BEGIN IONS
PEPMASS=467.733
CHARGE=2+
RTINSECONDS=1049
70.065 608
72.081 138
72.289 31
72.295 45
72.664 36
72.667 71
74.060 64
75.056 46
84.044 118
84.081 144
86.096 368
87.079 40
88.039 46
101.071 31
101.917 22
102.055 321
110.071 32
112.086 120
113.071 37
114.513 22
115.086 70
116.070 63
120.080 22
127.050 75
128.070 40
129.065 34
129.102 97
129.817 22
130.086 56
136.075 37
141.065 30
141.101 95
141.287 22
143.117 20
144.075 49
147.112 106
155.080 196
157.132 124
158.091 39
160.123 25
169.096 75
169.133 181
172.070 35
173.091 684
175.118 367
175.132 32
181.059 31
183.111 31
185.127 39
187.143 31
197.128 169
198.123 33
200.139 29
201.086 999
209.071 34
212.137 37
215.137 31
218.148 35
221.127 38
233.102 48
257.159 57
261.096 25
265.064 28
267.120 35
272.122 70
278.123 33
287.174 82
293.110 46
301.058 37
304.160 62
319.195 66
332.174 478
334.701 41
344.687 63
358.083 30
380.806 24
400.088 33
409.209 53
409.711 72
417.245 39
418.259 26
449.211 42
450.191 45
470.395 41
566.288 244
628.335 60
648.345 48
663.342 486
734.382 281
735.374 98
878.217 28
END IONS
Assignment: AEAPVYER
Match probability: 95%
Calculated mass: 933.4556 Da; From protein: Putative Esterase, beta-lactamase family (NITMOv2_0634, A0A0K2G814); Position in protein: 150-157
Fragment ions:
175.118: y1
304.160: y2
566.288: y4
663.342: y5
332.174: y5^2
734.382: y6
201.086: b2
272.122: b3
158.091: y1-NH3
449.211: y3-H2O
450.191: y3-NH3
173.091: a2
141.101: AP-CO internal
169.096: AP internal
169.133: PV-CO internal
197.128: PV internal
293.110: YE internal
70.065: immonium P
72.081: immonium V
84.044: immonium E-H2O
102.055: immonium E
112.086: immonium R-NH3
136.075: immonium Y

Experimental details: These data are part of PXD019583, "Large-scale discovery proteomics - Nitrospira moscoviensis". Biological source: Nitrospira moscoviensis. Sample details: run type: fraction series; strain: M-1; genome: NZ_CP011801.1; material: cells; medium: NOB mineral salts medium with nitrite; setting: membrane bioreactor, steady state; extract: soluble protein fraction, high pH reversed-phase fractionated; fraction: high pH fraction 1. Proteolysis was carried out with trypsin. Measurements were performed with Q Exactive as the instrument.